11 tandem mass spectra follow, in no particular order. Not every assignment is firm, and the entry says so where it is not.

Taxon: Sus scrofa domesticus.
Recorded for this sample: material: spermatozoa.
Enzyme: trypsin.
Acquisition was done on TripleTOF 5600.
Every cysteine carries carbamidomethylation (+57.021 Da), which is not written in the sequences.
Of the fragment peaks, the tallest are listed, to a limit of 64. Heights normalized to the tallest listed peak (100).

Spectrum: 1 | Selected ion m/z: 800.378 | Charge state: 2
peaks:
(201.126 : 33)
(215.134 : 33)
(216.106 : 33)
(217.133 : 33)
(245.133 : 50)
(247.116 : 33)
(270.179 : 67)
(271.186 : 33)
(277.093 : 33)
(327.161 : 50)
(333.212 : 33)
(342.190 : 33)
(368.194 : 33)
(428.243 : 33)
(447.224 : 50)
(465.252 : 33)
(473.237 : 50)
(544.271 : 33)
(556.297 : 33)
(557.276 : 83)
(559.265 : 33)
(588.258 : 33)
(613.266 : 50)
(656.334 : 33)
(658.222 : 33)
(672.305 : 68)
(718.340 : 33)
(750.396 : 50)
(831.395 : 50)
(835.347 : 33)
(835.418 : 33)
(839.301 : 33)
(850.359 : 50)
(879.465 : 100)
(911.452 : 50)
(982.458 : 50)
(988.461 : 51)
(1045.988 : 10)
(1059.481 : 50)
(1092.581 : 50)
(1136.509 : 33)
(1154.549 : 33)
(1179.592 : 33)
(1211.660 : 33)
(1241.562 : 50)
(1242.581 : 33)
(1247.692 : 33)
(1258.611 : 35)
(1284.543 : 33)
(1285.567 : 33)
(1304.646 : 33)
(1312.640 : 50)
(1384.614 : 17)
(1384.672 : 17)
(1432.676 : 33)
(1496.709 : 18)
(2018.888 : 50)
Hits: no reliable match

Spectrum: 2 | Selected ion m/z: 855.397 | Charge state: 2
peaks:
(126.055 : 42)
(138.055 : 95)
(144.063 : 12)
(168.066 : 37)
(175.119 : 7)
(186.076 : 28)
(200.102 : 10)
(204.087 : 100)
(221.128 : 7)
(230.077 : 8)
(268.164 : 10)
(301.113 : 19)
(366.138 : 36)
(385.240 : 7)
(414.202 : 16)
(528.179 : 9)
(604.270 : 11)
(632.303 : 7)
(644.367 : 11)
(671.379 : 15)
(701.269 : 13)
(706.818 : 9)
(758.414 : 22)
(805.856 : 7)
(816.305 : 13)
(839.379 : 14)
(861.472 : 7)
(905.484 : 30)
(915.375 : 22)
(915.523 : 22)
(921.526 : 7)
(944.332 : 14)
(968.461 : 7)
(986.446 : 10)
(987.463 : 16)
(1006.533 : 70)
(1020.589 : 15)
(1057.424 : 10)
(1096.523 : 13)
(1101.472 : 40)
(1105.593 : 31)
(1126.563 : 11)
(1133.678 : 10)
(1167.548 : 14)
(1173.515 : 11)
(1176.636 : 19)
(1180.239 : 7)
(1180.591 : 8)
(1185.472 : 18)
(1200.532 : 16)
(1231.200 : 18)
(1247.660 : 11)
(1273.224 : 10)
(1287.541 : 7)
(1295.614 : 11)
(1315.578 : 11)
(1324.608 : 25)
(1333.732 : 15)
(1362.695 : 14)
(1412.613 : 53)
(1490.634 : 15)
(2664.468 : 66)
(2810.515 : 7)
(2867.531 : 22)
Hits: no peptide assigned

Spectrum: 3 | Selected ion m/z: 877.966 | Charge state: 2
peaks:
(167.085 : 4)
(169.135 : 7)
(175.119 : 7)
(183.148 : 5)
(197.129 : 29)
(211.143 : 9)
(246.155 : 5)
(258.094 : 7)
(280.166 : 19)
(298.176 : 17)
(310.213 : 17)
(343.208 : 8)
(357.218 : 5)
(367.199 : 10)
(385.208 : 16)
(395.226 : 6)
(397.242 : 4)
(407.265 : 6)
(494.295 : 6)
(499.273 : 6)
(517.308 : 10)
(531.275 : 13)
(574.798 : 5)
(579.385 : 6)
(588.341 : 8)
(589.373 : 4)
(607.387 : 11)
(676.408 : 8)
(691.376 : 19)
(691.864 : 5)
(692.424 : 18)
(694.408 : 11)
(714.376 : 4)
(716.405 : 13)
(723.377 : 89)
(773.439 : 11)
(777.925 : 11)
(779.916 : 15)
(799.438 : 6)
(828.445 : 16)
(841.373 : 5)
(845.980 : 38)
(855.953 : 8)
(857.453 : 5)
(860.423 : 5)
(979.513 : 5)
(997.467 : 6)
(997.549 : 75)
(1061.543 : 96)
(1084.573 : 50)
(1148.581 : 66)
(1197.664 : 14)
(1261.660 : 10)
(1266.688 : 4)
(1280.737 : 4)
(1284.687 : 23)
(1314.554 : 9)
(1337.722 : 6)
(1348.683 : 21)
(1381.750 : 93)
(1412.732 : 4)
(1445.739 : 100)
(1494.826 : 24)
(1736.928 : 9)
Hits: unidentified

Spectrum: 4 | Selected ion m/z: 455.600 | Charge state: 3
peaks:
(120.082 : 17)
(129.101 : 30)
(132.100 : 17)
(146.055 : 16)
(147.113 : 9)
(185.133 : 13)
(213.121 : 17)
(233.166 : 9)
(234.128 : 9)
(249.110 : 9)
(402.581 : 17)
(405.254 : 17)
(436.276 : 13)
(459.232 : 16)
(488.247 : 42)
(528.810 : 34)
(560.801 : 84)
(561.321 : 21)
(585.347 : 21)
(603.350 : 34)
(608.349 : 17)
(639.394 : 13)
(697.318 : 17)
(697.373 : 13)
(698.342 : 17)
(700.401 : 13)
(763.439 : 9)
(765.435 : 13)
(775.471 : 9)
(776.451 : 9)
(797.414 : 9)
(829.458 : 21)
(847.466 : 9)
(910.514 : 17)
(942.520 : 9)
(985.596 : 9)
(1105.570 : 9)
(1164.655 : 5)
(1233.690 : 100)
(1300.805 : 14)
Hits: unknown

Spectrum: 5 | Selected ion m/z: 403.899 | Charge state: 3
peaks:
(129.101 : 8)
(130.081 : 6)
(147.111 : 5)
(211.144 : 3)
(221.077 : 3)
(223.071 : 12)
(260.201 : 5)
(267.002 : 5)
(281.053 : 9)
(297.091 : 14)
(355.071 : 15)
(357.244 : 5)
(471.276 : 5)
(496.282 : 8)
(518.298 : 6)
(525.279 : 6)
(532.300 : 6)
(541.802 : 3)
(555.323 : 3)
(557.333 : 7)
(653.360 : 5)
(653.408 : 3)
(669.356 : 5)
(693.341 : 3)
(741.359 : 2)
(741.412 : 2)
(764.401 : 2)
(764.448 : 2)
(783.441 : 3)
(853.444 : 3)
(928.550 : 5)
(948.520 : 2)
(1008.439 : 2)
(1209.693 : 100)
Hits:
- (pyro)-QAVKDKEAPLK 80%
Fragment annotation: [(147.111, "y1"), (260.201, "y2"), (357.244, "y3"), (532.300, "b10²⁺"), (557.333, "y5"), (653.360, "b6"), (764.401, "b7-H2O"), (853.444, "b8"), (928.550, "y8"), (1209.693, "precursor")]

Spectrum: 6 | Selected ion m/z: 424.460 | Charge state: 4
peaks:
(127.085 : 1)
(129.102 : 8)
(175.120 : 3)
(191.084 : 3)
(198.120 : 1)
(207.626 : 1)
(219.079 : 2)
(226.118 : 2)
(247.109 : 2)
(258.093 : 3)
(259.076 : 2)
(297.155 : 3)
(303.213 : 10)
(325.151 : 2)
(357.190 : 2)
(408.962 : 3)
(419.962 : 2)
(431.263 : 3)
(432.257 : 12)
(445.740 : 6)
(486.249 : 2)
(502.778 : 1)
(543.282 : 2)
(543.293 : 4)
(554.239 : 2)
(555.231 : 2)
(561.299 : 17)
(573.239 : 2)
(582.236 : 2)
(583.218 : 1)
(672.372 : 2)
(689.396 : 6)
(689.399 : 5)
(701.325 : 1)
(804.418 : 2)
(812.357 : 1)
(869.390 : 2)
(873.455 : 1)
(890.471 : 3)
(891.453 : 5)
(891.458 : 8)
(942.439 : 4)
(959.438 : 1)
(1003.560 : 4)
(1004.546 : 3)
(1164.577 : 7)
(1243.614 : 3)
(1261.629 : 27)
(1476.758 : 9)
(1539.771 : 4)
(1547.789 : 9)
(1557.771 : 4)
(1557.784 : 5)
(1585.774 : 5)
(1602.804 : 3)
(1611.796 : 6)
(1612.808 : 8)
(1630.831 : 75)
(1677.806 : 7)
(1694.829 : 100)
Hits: no confident match

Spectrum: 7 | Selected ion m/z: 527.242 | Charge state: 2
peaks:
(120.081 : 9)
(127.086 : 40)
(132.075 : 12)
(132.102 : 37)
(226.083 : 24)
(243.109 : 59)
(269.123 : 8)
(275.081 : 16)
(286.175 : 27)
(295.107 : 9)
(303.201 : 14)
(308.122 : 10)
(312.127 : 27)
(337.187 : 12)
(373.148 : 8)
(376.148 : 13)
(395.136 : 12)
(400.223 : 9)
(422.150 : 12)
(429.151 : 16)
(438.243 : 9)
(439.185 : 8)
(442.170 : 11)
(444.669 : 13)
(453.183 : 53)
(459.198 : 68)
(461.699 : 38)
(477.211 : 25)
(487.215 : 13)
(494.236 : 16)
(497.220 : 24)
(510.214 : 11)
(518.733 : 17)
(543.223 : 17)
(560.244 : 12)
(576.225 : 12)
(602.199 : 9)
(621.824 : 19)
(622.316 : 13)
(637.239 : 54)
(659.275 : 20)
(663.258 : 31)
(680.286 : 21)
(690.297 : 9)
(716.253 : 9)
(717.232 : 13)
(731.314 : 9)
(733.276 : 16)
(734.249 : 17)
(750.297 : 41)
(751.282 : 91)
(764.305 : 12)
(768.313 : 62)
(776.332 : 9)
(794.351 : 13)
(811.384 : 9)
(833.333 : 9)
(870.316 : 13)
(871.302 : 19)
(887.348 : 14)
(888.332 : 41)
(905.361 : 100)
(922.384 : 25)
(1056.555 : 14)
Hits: unidentified

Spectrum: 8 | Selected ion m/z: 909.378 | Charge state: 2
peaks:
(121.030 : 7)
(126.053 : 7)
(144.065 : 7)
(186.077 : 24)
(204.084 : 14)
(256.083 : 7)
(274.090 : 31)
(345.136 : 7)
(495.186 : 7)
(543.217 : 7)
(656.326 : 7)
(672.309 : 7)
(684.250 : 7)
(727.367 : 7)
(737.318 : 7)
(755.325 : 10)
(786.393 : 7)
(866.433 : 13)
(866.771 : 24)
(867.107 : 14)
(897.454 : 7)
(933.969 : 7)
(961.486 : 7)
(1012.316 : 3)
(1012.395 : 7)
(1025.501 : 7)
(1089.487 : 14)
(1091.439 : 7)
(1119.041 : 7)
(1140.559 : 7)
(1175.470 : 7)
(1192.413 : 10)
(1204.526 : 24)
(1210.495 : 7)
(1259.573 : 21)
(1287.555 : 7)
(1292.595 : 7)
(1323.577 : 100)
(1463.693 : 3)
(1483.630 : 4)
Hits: no peptide assigned

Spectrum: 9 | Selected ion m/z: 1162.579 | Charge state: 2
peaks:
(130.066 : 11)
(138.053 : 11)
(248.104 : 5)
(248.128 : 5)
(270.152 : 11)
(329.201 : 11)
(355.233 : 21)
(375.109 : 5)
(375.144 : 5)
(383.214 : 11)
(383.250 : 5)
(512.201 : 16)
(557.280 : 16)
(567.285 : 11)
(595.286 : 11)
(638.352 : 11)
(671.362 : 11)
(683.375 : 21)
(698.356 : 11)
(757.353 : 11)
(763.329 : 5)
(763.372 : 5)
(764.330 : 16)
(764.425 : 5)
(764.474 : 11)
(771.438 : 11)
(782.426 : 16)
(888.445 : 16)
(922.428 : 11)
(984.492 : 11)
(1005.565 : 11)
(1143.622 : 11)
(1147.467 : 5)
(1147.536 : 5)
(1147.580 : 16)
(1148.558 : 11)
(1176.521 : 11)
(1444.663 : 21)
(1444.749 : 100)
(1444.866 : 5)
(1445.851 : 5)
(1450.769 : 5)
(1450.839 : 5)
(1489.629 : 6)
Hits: no peptide assigned

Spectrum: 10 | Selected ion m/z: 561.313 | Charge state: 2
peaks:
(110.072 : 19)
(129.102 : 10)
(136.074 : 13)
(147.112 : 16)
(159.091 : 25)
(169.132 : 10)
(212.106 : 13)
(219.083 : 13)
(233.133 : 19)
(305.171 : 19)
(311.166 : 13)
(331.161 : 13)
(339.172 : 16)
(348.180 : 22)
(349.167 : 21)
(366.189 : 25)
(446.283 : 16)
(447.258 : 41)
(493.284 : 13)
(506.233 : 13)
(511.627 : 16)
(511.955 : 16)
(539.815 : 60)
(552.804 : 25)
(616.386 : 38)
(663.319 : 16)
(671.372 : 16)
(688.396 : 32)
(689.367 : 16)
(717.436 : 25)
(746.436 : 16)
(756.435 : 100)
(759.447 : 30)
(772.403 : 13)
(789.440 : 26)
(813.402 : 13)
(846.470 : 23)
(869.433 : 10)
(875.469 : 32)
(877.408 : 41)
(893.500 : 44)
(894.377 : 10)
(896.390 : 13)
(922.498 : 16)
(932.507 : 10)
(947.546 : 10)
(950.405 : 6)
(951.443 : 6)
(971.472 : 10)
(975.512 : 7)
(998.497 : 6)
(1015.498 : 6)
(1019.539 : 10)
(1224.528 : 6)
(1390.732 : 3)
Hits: unidentified

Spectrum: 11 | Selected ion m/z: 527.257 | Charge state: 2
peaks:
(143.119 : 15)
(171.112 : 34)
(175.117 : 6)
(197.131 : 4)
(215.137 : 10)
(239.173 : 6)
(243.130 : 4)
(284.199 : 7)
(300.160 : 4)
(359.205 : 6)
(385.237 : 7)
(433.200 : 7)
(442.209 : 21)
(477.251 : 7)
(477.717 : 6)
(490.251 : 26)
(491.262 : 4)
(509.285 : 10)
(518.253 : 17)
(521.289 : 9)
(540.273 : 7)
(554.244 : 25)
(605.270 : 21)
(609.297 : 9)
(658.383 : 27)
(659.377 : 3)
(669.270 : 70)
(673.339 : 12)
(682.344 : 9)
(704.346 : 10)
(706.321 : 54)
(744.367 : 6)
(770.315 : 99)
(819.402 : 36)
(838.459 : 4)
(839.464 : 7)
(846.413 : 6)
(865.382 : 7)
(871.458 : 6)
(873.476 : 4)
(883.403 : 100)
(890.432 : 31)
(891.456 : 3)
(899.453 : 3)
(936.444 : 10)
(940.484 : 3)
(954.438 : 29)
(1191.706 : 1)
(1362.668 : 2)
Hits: unassigned